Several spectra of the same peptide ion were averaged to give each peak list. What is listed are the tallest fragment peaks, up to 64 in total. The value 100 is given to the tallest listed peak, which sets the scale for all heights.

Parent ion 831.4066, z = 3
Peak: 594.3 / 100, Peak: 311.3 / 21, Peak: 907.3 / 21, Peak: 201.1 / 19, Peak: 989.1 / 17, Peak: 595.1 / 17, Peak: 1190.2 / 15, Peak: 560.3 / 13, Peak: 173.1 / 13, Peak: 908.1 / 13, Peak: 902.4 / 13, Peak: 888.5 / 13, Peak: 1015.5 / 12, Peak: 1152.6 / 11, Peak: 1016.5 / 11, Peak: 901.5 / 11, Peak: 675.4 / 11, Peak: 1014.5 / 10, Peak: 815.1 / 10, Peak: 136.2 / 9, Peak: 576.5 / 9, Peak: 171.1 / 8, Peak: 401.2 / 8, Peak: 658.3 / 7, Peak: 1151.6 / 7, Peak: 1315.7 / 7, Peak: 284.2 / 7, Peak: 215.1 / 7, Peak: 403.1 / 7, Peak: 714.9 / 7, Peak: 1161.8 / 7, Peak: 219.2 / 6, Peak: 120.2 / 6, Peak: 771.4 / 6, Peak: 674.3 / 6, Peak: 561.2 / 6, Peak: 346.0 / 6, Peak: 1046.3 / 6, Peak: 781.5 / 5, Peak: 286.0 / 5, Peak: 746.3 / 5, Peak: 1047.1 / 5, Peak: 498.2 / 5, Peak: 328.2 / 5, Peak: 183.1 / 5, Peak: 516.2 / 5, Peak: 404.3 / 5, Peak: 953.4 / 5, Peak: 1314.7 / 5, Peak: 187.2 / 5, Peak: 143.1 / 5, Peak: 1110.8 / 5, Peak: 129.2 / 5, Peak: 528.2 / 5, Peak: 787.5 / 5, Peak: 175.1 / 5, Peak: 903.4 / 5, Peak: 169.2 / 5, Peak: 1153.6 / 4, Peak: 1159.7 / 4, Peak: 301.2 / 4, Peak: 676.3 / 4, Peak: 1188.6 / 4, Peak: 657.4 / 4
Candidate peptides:
1. LGDDDYGQSLLYHLN[+0.9840]INGVQTR, probability 70%
2. LGDDDYGQSLLYHLNIN[+0.9840]GVQTR, probability 30%
Assignments (best match): 136.2: immonium Y; 143.1: a2+; 171.1: b2+; 175.1: y1+; 201.1: b4++; 286.0: b3+; 401.2: b4+; 498.2: b5-H2O+; 516.2: b5+; 560.3: y5+; 561.2: y5+ M+1; 657.4: y6-NH3+; 658.3: y11++; 674.3: y6+; 714.9: y12++; 771.4: y13++; 787.5: y7+; 815.1: y14++; 902.4: y8+; 903.4: y8+ M+1; 907.3: y16++; 989.1: y17++; 1015.5: y9+; 1152.6: y10+; 1153.6: y10+ M+1; 1161.8: y20++; 1190.2: y21++; 1315.7: y11+

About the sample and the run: Sample origin: Zea mays. Peptide fragmentation: HCD. Fragment masses are of low resolution, good to about 0.5 m/z.